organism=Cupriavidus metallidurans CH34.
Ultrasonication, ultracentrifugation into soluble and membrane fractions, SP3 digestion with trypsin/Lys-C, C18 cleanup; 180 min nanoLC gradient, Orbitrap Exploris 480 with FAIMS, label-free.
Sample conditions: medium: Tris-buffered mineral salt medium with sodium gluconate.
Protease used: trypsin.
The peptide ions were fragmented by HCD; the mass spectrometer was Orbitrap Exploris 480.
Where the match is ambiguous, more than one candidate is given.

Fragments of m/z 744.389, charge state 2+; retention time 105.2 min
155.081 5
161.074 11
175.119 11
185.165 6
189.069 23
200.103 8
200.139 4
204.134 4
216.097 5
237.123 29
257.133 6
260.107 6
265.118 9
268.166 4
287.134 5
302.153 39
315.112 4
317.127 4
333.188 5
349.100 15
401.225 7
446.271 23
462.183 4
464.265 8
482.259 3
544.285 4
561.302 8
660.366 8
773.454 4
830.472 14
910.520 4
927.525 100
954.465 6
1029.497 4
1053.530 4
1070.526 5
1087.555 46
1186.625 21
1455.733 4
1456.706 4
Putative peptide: GMIVC(cam)PGLVDLSAR (prob. 99%)
Molecular formula: C63H110N18O19S2
Calculated monoisotopic mass: 1486.7636 Da
Share of listed intensity explained: 74%
Backbone bonds with an ion: 11 of 13
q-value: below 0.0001
Organism: Cupriavidus metallidurans
Precursor neutral mass: 1486.763 Da
Peak annotations:
internal-PG: 155.08
a2: 161.07
y1: 175.12
b2: 189.07
internal-VC(cam): 260.11
internal-PGL: 268.17
b3: 302.15
internal-C(cam)PG: 315.11
y3: 333.19
b4: 401.23
y4: 446.27
y9++: 464.27
internal-PGLVD: 482.26
y10++: 544.29
y5: 561.30
y6: 660.37
y7: 773.45
y8: 830.47
y9: 927.53
y10-NH3: 1070.53
y10: 1087.56
y11: 1186.63